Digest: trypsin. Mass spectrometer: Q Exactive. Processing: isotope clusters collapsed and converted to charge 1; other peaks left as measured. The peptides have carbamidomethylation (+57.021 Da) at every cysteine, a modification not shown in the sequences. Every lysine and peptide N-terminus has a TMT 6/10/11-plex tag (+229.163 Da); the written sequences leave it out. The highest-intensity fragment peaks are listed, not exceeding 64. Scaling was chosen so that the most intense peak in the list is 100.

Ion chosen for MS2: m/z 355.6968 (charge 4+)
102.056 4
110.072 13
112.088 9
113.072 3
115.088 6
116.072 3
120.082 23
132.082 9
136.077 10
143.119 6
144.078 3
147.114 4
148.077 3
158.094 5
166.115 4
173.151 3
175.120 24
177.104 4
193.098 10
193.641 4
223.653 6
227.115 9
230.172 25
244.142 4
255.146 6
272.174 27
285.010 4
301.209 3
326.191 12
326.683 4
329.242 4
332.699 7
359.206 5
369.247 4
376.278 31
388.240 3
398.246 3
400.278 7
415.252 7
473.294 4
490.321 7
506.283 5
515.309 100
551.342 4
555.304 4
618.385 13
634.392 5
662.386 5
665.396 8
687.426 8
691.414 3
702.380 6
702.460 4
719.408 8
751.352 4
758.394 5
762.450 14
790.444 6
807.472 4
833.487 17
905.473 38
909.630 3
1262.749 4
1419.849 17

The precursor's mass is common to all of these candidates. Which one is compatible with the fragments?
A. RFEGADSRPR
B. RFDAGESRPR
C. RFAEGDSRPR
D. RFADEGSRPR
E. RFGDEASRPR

The answer is A.

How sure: very high
Peak annotations:
ion	m/z
E immonium	102.056
R-NH3 immonium	112.088
F immonium	120.082
y1-NH3	158.094
y1	175.120
b1^2	193.641
cleaved tag	230.172
SR internal	244.142
y2-NH3	255.146
y2	272.174
y4	515.309
a3	634.392
b3	662.386
a4	691.414
b4-NH3	702.380
b4	719.408
y7	758.394
a5	762.450
b5	790.444
b6	905.473